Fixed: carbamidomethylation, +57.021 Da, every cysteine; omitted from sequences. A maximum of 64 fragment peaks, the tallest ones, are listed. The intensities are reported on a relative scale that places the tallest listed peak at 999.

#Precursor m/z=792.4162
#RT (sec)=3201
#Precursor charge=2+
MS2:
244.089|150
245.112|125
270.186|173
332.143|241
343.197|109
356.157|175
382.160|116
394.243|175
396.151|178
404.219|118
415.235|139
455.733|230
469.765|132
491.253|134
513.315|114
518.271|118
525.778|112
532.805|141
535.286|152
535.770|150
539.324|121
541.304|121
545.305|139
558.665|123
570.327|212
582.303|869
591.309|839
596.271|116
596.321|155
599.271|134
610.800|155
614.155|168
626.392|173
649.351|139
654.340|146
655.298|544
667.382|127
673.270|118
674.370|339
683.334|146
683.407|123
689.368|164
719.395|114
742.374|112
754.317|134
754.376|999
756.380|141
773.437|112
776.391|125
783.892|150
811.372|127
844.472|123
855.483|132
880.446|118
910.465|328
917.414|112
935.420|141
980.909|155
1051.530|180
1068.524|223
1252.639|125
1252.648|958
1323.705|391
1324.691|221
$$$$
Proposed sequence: AGDPGGSLVGVASLAAIE
Reliability: 90%
Chemical formula: C68H114N18O25
Calculated mass: 1582.8203 Da
Fragment ions: y7 = 674.370; y8 = 773.437; b3 = 244.089; b8 = 655.298; b9 = 754.376; b11 = 910.465; b13 = 1068.524; b15 = 1252.648; b16 = 1323.705; parent-NH3 2+ = 783.892; internal-ASLA = 343.197

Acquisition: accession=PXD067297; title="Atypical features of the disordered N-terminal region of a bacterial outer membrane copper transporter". The sample was taken from Caulobacter vibrioides NA1000. Proteins were digested with trypsin. For these measurements the instrument was timsTOF Pro.